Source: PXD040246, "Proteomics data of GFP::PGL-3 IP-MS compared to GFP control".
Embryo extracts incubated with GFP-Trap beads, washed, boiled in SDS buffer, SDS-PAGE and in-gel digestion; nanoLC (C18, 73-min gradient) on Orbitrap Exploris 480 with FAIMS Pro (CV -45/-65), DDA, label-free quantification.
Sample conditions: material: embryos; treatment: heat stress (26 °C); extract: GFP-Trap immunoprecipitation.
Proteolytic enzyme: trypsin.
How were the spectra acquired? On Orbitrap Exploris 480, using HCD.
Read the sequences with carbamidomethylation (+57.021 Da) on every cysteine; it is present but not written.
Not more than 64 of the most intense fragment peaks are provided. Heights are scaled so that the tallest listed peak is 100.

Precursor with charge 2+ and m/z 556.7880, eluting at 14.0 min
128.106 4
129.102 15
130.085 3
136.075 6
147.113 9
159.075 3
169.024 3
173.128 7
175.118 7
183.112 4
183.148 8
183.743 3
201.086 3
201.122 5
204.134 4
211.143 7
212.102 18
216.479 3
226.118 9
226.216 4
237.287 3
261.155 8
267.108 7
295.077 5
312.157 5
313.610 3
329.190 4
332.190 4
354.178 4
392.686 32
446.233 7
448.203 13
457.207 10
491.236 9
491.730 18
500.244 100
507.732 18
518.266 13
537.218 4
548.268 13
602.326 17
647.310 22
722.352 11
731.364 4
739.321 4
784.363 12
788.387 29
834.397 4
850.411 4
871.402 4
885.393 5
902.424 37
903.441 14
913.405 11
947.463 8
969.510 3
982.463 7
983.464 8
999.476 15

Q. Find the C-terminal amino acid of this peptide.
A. Lysine, K.

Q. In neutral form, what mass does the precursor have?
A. The m/z less the proton mass (1.00728), all multiplied by 2, is 1111.561 Da.

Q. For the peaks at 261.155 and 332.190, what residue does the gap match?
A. Observed 71.035, residue mass 71.037, matched to alanine (A).

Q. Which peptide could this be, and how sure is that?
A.
#1 IPNGEGVNAGGK [99%]

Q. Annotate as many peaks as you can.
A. {"129.102": "y1-18", "130.085": "y1-17", "147.113": "y1", "183.148": "a2", "204.134": "y2", "211.143": "b2", "212.102": "int PN", "261.155": "y3", "332.190": "y4", "446.233": "y5", "491.236": "y11-18(2+)", "491.730": "y11-17(2+)", "500.244": "y11(2+)", "548.268": "parent-17(2+)", "602.326": "y7", "731.364": "y8", "788.387": "y9", "834.397": "b9-18", "885.393": "y10-17", "902.424": "y10", "982.463": "y11-17", "983.464": "y11-17 M+1", "999.476": "y11"}

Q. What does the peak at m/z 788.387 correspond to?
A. The peak at m/z 788.387 is the ion y9, which here means the last 9 residues (GEGVNAGGK), charge 1+.

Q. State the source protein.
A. Poly(A) polymerase (pap-1, Q9U2P3), residues 76 to 87.